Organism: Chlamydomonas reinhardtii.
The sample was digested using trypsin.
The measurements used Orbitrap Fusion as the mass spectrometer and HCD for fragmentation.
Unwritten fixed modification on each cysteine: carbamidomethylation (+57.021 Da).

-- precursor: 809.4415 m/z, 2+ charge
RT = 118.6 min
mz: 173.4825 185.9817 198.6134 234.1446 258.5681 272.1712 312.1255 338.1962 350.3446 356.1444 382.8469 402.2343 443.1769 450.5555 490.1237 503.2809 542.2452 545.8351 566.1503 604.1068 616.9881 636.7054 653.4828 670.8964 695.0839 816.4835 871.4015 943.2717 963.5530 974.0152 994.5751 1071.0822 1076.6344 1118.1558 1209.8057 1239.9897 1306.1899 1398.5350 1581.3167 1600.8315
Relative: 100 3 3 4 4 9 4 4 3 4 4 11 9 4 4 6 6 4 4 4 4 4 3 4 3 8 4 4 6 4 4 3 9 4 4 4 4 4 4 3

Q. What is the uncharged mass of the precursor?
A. The neutral mass is 1616.868 Da, from (m/z − 1.00728) × 2.

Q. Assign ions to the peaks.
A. 234.1446 (y_2 +SK), 402.2343 (y_4 +PA), 503.2809 (y_5 +T), 816.4835 (y_8 +SLI), 963.5530 (y_9 +F), 1076.6344 (y_10 +L), 443.1769 (b_4), 542.2452 (b_5 +V), 356.1444 (internal PEE)

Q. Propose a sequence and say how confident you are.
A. SPEEVLFSLITPASK - near certain

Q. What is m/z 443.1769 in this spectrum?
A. The ion b_4 gives the peak at m/z 443.1769; it corresponds to the first 4 residues (SPEE), charge 1+.